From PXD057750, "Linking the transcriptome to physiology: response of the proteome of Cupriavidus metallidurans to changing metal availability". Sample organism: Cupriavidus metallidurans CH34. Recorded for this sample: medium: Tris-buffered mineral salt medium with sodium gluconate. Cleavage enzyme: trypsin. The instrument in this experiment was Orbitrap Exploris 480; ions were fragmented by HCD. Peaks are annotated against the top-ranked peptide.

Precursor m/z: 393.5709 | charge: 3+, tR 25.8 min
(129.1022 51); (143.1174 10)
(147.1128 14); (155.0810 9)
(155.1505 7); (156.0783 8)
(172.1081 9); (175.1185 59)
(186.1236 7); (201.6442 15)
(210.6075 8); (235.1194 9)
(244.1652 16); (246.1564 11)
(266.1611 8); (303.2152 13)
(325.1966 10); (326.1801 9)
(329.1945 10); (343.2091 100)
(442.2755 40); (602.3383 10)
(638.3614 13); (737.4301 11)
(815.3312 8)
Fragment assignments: y3(2+) 172.1081; y1 175.1185; y2 246.1564; b2 266.1611; y3-H2O 325.1966; y3-NH3 326.1801; y3 343.2091; y4 442.2755; b6 638.3614; b7 737.4301
Best match: KHAISTVVPAR
Estimated probability: 0.99
Mods: none
Formula: C52H91N17O14
Theoretical neutral mass: 1177.6931 Da
Share of listed intensity explained: 58%
Cleavages seen: 6 of 10
Precursor neutral mass: 1177.691 Da
Peptide ends: one end was not made by the enzyme
Residues the ladder does not order: K1-H2, A3-T6